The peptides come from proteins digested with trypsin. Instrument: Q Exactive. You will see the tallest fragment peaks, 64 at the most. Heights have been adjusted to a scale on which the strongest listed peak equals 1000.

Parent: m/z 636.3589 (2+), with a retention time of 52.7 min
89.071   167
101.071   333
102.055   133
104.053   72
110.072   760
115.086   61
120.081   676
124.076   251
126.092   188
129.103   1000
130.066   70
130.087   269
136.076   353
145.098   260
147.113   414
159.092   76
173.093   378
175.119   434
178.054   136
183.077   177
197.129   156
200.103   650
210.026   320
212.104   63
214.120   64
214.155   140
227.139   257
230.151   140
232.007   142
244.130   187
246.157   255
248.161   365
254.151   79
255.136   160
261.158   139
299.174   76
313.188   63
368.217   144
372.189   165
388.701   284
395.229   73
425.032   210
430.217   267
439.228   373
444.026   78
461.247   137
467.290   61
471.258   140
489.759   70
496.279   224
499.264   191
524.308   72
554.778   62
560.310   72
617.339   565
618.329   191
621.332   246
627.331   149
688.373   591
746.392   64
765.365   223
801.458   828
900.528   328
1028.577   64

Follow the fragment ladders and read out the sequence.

Converting the precursor at m/z 636.3589 (2+) to neutral mass gives 1270.703 Da.

y series, read from the C-terminus, beginning at water plus a proton (19.018):
y1 175.119: +156.101 = R
y2 246.157: +71.038 = A
y(n) 461.247: +215.090 = a gap that fits N + T, or Q + S (order open)
y(n) 560.310: +99.063 = V
y(n) 617.339: +57.029 = G
y(n) 688.373: +71.034 = A
y(n) 801.458: +113.085 = L/I
y(n) 900.528: +99.070 = V
y(n) 1028.577: +128.049 = Q
Difference between MH+ and the last y ion: 243.13 = a gap that fits D + K, or R + S (order open)

From the N-terminus, the b series, with one proton (1.007) as its origin:
b2 173.093: +172.086 = a gap that fits A + T (order open)
b3 244.130: +71.037 = A
b4 372.189: +128.059 = Q
b5 471.258: +99.069 = V

Sequence with mass gaps: [172.086 Da]AQVLAGV[215.090 Da]AR. Each L may be isoleucine.

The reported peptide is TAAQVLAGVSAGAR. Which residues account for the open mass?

Gap 172.086 -> TA (172.085)
Gap 215.090 -> SAG (215.091)
Peptide mass: 1270.699 Da (calculated).

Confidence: 0.99
Marked peaks: 175.119 y1, 246.157 y2, 461.247 y5, 560.310 y6, 617.339 y7, 688.373 y8, 801.458 y9, 900.528 y10, 1028.577 y11, 173.093 b2, 244.130 b3, 372.189 b4, 471.258 b5, 145.098 a2, 200.103 internal-AGA, 299.174 internal-AQV, 101.071 immonium Q